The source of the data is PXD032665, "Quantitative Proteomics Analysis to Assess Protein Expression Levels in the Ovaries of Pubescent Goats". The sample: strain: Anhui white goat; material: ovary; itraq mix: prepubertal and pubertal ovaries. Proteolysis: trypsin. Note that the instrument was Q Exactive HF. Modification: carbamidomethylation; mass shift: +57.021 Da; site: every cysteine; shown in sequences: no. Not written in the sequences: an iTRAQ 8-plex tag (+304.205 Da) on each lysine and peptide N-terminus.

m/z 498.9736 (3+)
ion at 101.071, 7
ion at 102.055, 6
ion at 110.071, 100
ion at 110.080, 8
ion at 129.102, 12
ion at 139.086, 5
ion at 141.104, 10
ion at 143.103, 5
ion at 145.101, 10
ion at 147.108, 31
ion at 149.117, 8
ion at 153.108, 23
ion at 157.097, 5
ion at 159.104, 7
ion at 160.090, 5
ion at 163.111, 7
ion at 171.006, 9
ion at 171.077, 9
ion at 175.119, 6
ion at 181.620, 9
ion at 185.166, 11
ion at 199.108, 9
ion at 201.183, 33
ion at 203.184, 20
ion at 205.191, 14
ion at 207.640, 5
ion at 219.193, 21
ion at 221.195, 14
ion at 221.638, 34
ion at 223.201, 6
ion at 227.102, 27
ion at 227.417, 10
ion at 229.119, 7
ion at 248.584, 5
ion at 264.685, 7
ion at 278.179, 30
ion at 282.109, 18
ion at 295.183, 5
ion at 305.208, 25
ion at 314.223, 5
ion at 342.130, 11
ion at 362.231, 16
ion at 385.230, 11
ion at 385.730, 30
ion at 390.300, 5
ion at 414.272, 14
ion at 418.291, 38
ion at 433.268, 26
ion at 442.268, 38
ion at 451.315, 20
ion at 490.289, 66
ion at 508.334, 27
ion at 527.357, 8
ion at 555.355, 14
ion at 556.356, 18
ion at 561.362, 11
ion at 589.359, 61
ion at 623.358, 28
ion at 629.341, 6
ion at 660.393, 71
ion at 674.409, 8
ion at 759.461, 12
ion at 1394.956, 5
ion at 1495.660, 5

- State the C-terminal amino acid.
  Lysine, K.

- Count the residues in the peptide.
  It contains 10 residues.

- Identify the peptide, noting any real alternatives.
  GAGVAVLDGK 0.99

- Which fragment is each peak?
  305.208 [whole tag], 362.231 [b1], 433.268 [b2], 451.315 [y1], 490.289 [b3], 508.334 [y2], 561.362 [a4], 589.359 [b4], 623.358 [y3], 660.393 [b5], 759.461 [b6]

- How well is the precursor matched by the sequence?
  The theoretical m/z is 498.9748, which gives an error of -2.5 ppm.